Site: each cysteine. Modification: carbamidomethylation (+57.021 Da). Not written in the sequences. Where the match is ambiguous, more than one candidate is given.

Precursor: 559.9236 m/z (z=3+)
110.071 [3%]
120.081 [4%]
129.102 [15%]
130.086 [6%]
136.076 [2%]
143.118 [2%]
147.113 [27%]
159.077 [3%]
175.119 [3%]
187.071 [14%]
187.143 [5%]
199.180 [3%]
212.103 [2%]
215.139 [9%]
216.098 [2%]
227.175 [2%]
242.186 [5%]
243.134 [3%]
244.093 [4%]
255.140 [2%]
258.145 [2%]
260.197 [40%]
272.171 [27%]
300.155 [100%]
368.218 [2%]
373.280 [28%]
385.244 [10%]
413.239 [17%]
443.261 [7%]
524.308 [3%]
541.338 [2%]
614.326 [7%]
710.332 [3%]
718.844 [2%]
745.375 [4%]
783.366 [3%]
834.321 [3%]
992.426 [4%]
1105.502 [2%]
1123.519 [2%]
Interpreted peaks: 175.119 y1 +R | 272.171 y2 +P | 614.326 y6 | 745.375 y7 +M | 244.093 b2 +NE | 834.321 b8 | 216.098 a2
Putative peptide: NEMATSEAVMGLGDPR
Confidence in the match: highly likely
Elemental formula: C67H112N20O26S2
Precursor mass error: -0.5 ppm
Bond coverage: 6 of 15
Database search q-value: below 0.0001
Observed mass: 1676.749 Da

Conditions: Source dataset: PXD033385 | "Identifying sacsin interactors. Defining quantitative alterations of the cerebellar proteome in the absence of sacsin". Species listed for the study: Homo sapiens and Mus musculus. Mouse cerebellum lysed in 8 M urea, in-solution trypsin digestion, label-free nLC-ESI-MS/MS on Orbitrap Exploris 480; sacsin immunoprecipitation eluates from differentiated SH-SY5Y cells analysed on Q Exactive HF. Conditions of this sample: strain: C57BL/6; material: cerebellum; genotype: wild type; extract: whole tissue lysate (8 M urea); method: Orbitrap Exploris 480. For digestion, trypsin was used. Method used for fragmentation: HCD.